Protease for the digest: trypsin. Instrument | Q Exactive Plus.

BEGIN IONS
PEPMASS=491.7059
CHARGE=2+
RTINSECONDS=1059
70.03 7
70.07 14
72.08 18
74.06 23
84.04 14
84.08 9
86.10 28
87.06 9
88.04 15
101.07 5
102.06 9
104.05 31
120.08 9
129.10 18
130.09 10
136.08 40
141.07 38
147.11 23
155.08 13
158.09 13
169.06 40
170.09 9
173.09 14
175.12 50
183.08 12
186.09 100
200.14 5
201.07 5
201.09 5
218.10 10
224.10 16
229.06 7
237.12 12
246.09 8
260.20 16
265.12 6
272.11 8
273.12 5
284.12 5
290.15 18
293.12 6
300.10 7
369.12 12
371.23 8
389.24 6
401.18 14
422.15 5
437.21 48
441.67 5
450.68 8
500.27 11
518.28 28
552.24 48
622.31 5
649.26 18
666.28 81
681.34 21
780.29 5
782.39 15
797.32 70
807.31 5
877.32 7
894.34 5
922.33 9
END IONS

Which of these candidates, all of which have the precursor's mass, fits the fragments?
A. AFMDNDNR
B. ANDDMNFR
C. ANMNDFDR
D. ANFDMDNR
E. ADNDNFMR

C, namely ANMNDFDR. b and y ion matches: 1 for A, 3 for B, 7 for C, 3 for D and 1 for E.

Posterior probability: 0.99
Labelled peaks:
186.09  b2
666.28  y5
797.32  y6
175.12  y1
552.24  y4
437.21  y3
169.06  b2-NH3
104.05  imm(M)
290.15  y2
649.26  y5-NH3
88.04  imm(D)
158.09  a2
218.10  internal NM-CO
87.06  imm(N)
120.08  imm(F)
246.09  internal NM
300.10  b3-NH3
273.12  y2-NH3
894.34  y7-NH3
780.29  y6-NH3